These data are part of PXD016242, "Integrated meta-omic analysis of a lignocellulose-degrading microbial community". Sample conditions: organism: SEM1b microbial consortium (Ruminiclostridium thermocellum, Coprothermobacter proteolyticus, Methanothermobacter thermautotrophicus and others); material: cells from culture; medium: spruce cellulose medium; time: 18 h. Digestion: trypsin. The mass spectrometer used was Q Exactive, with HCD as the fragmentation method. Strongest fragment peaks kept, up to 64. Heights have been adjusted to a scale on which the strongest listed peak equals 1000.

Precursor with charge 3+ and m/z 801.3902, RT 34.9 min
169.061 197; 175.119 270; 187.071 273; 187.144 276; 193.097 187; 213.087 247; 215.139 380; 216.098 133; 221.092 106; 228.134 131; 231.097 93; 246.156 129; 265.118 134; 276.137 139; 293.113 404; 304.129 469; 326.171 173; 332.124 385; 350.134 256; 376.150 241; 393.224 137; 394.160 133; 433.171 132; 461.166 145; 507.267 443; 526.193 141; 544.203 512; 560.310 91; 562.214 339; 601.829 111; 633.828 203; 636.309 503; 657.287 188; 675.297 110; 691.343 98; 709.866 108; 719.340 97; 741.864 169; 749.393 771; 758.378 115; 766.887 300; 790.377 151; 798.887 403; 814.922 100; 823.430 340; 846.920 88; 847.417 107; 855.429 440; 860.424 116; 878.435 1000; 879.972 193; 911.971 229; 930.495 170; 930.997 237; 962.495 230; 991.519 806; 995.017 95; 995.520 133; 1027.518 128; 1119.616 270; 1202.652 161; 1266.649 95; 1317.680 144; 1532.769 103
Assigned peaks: no ion series assigned
Best candidate: unidentified
Precursor neutral mass: 2401.149 Da